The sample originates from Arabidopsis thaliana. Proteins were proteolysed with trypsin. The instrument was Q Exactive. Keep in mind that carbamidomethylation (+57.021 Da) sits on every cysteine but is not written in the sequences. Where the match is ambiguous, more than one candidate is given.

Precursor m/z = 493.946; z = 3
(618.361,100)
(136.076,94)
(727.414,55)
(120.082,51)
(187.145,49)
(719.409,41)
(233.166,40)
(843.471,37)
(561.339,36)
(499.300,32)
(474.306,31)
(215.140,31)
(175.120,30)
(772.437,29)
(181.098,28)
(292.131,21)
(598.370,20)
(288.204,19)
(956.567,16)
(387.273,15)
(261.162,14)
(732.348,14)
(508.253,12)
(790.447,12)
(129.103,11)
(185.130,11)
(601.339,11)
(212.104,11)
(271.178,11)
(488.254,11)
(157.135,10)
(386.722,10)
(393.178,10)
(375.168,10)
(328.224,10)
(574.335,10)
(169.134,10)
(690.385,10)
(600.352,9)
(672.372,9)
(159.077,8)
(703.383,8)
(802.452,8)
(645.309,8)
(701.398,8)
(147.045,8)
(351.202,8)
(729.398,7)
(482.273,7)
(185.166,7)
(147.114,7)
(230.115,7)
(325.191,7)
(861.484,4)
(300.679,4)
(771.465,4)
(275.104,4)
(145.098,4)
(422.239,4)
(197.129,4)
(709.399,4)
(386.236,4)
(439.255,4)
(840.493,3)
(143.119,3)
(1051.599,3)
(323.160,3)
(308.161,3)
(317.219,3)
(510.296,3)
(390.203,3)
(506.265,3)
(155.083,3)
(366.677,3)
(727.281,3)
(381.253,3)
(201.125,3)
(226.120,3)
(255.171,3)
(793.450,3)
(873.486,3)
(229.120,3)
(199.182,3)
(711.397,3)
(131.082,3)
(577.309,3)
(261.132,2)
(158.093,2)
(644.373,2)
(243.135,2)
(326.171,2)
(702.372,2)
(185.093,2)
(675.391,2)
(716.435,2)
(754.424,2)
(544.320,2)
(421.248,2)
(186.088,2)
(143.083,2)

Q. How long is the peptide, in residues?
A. Number of residues: 14.

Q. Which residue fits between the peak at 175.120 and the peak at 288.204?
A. The difference is 113.084, which corresponds to leucine or isoleucine (L/I), residue mass 113.084.

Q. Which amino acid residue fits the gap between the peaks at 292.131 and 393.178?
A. Difference 101.047, in line with threonine (T) (residue mass 101.048).

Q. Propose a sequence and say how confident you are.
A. YQTLLAATGSSVIR
Confidence: very strong, 99%
Competing matches: none in contention

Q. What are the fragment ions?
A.
131.082,int(TG-CO)
136.076,imm. Y
143.083,int(AA)
157.135,int(LA-CO)
158.093,y1-NH3
159.077,int(TG)
175.120,y1
185.130,int(LA)
187.145,int(TL-CO)
197.129,int(TL-H2O)
212.104,int(QT-H2O)
215.140,int(TL)
230.115,int(QT)
271.178,y2-NH3
275.104,b2-NH3
288.204,y2
292.131,b2
300.679,y6-H2O++
328.224,int(TLL)
351.202,y7-H2O++
375.168,b3-H2O
386.722,y8-H2O++
387.273,y3
393.178,b3
422.239,y9-H2O++
474.306,y4
488.254,b4-H2O
506.265,b4
561.339,y5
600.352,y6-H2O
601.339,b5-H2O
618.361,y6
672.372,b6-H2O
690.385,b6
701.398,y7-H2O
719.409,y7
772.437,y8-H2O
790.447,y8
843.471,y9-H2O
861.484,y9
956.567,y10-H2O

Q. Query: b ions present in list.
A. b2, b3, b4 and b6.

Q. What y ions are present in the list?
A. y1, y2, y3, y4, y5, y6, y7, y8 and y9.

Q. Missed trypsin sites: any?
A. None were missed.

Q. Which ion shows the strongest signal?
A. The annotation at m/z 618.361 is y6, which stands for the last 6 residues (GSSVIR), charge 1+.